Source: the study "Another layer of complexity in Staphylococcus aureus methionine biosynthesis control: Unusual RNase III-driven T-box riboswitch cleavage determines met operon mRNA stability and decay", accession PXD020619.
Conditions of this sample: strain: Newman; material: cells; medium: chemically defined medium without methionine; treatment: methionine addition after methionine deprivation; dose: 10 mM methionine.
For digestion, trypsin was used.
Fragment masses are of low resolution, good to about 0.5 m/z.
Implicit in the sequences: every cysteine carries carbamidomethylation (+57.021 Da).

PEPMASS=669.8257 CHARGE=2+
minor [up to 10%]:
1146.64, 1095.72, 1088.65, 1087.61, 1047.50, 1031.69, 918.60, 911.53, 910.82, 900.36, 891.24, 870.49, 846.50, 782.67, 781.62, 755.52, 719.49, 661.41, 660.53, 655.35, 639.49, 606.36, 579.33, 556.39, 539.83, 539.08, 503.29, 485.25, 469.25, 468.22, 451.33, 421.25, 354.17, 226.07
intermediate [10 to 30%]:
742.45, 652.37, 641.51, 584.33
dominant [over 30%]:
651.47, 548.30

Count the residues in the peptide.
Number of residues: 11.

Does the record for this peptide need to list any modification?
No, none to report.

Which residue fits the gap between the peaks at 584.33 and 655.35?
gap=71.02; residue=alanine (A); residue mass=71.04

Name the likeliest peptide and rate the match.
ENPQQSAYFVR
Confidence: 99%

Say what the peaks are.
226.07 b2-H2O, 421.25 y3, 451.33 b4-H2O, 469.25 b4, 548.30 y9++, 579.33 b5-H2O, 584.33 y4, 655.35 y5, 742.45 y6, 755.52 b7, 870.49 y7, 900.36 b8-H2O, 1047.50 b9-H2O, 1095.72 y9, 1146.64 b10-H2O

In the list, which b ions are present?
b4 and b7.